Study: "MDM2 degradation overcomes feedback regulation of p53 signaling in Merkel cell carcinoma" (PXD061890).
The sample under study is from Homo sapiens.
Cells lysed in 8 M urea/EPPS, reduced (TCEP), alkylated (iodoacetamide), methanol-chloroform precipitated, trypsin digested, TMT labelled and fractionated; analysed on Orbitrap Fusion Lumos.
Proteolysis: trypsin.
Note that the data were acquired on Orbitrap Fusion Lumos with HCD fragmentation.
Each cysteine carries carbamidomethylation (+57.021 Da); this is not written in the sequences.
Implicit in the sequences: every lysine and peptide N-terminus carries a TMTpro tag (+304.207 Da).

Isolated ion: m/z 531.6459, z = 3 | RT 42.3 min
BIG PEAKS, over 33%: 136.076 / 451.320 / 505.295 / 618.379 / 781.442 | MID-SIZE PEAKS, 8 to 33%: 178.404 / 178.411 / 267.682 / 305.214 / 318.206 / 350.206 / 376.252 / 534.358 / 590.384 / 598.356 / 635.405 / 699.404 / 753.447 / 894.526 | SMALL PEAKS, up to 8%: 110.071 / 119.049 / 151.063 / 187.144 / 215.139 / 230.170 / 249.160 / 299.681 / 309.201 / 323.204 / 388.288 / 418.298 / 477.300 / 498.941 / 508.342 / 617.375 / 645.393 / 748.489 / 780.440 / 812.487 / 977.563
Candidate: AELYLTM(+15.99)K [very strong, 99%]
Protein: LON peptidase N-terminal domain and RING finger protein 2 (LONRF2, Q1L5Z9) | Protein positions: 238-245 | Order taken from the database: none
Fragment ions: b3+ at 618.379 | b4+ at 781.442 | Imm-Y at 136.076 | y1+ at 451.320 | b2+ at 505.295 | y3-CH4SO+ at 635.405 | y2+ at 598.356 | y3+ at 699.404 | y2-CH4SO+ at 534.358 | a4+ at 753.447 | y2-CH4SO++ at 267.682 | b5+ at 894.526 | a3+ at 590.384 | y3-CH4SO++ at 318.206 | cleaved tag at 305.214 | y3++ at 350.206 | b1+ at 376.252 | y2++ at 299.681 | y4-CH4SO+ at 748.489 | a2+ at 477.300 | internal LT at 215.139 | y4+ at 812.487 | b6-H2O+ at 977.563 | internal LT-CO at 187.144